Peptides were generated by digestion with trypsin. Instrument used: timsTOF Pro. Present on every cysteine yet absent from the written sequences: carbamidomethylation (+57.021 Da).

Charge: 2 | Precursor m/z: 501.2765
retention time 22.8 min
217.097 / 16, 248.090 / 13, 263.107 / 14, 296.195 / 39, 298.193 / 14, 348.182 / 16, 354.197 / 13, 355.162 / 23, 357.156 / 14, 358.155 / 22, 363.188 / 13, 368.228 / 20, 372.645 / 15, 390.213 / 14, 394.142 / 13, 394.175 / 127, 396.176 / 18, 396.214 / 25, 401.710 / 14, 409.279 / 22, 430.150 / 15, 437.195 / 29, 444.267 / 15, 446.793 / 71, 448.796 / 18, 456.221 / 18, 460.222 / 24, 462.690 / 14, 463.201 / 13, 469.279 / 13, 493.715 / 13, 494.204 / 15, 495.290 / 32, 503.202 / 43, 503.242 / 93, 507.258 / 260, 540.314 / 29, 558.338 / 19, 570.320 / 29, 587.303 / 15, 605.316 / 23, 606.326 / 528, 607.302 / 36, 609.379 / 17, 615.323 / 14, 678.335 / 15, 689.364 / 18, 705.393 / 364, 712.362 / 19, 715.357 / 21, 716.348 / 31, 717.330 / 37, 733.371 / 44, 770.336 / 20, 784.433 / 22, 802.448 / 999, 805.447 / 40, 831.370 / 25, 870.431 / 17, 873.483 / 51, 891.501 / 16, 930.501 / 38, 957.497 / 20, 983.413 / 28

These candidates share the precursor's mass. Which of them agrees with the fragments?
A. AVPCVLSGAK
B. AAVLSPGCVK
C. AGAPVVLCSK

AGAPVVLCSK (C).

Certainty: almost certain, 99%
Ions assigned: 802.448 = y7 | 606.326 = y5 | 705.393 = y6 | 507.258 = y4 | 394.175 = y3 | 873.483 = y8 | 296.195 = int PVV | 930.501 = y9 | 495.290 = b6 | 460.222 = int VLCS | 784.433 = y7-H2O | 409.279 = int PVVL